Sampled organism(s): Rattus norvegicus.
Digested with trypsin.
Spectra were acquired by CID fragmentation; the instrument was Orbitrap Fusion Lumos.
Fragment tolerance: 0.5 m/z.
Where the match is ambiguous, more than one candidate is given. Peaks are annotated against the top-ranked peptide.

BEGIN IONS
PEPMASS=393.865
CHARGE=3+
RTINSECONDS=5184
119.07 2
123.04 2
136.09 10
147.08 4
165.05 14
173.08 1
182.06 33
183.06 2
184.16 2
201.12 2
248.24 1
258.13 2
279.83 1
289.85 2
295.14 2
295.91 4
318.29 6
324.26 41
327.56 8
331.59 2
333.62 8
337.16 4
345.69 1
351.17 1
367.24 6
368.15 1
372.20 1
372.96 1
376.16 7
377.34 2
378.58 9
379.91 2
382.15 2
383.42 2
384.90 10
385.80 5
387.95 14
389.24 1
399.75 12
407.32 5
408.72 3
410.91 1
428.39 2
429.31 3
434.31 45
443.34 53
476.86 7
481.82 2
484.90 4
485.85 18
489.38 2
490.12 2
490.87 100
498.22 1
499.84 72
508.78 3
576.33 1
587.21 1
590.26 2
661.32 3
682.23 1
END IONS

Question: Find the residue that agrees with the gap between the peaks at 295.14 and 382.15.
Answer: The gap is 87.01, which matches serine (S), residue mass 87.03.

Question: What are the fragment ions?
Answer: 182.06 [y1], 295.14 [y2], 382.15 [y3], 407.32 [y6 2+], 367.24 [b1], 661.32 [b3], 399.75 [b4 2+], 443.34 [b5 2+], 499.84 [b6 2+], 165.05 [y1-NH3], 434.31 [b5-H2O 2+], 490.87 [b6-H2O 2+], 387.95 [precursor-H2O 3+], 136.09 [Imm-Y], 368.15 [b1 13C]

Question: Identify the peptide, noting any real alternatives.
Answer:
1. (tmt)-HMYHSLY - near certain

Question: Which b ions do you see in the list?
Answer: b1, b3, b4, b5 and b6.

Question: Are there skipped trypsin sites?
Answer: No missed cleavages.

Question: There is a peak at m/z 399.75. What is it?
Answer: m/z 399.75 is due to b4 2+, that is, the first 4 residues (HMYH), charge 2+.

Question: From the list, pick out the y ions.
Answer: y1, y2, y3 and y6.